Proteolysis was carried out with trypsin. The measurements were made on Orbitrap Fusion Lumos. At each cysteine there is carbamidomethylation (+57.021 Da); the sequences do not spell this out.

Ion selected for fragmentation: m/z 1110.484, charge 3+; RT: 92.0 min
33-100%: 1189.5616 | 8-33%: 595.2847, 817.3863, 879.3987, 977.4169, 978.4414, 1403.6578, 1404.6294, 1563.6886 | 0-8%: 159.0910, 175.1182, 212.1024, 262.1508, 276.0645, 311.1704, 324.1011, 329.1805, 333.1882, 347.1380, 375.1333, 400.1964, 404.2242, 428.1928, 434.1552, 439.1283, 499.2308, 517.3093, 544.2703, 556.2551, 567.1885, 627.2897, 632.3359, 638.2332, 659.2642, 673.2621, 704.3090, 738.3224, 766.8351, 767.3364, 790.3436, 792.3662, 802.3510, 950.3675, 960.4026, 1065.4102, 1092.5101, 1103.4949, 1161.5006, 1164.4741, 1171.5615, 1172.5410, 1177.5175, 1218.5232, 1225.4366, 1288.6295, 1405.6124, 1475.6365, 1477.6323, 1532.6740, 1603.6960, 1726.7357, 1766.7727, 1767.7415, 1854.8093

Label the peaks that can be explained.
175.12 [y1], 262.15 [y2], 333.19 [y3], 404.22 [y4], 517.31 [y5], 632.34 [y6], 792.37 [y7], 879.40 [y8], 1092.51 [y10], 1189.56 [y11], 595.28 [y11²⁺], 1288.63 [y12], 1403.66 [y13], 1563.69 [y14], 1726.74 [y15], 1854.81 [y17], 329.18 [b3], 544.27 [b5], 704.31 [b6], 817.39 [b7], 977.42 [b8], 1161.50 [b10], 1218.52 [b11], 1475.64 [b13], 738.32 [b13²⁺], 1532.67 [b14], 766.84 [b14²⁺], 1603.70 [b15], 802.35 [b15²⁺], 1766.77 [b16], 1171.56 [y11-H2O], 1172.54 [y11-NH3], 311.17 [b3-H2O], 212.10 [int PN], 276.06 [int CD], 324.10 [int YC], 347.14 [int VSC], 375.13 [int CDV], 428.19 [int PSGW], 434.16 [int CLC], 439.13 [int YCD], 499.23 [int PSGWA], 556.26 [int PSGWAG], 673.26 [int PNVSCD], 159.09 [imm(W)], 767.34 [b14²⁺ 13C]

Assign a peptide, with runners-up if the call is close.
#1 KAESQCLCPSGWAGAYCDVPNVSCDIAASR | 99%

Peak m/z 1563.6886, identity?
Ion: y14. m/z: 1563.6886. Corresponds to the last 14 residues (CDVPNVSCDIAASR), charge 1+.

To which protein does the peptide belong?
Neurogenic locus notch homolog protein 2 (NOTCH2, Q04721), residues 1082 to 1111.

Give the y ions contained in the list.
y1, y2, y3, y4, y5, y6, y7, y8, y10, y11, y12, y13, y14, y15 and y17.

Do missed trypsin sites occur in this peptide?
Uncut after K1; total 1.